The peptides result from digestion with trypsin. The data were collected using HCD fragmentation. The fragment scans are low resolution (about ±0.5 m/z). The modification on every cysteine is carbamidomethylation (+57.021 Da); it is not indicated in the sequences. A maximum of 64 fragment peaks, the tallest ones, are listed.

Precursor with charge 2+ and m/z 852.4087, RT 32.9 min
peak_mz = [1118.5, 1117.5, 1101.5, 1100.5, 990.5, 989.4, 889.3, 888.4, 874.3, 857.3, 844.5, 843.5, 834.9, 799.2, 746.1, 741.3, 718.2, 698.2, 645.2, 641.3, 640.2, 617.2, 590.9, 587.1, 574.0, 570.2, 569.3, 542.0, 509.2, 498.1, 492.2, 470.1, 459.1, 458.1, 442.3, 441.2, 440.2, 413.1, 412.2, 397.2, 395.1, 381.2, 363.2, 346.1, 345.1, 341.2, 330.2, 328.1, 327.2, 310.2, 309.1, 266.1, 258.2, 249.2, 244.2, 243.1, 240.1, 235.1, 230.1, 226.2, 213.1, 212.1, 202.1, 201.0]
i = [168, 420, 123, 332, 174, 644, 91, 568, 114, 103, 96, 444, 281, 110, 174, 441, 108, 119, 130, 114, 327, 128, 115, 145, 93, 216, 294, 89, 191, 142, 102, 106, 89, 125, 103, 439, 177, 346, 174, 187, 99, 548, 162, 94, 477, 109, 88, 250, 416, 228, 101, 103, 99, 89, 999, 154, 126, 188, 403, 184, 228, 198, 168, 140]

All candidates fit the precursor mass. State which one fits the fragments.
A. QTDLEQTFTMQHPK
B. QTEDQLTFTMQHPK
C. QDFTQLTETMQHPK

Option A.

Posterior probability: 0.99
Marked peaks: 244.2: y2; 989.4: y8; 888.4: y7; 381.2: y3; 345.1: b3; 843.5: precursor-H2O++; 741.3: y6; 441.2: b4-NH3; 1117.5: y9; 327.2: b3-H2O; 230.1: b2; 1100.5: y9-NH3; 640.2: y5; 569.3: b5-H2O; 213.1: b2-NH3; 212.1: b2-H2O; 509.2: y4; 226.2: y2-H2O; 440.2: b4-H2O; 990.5: y8 M+1; 202.1: a2; 1118.5: y9 M+1; 363.2: y3-H2O; 458.1: b4; 1101.5: y9-NH3 M+1; 641.3: y5 M+1; 799.2: b7-NH3; 442.3: b4-NH3 M+1; 492.2: y4-NH3; 889.3: y7 M+1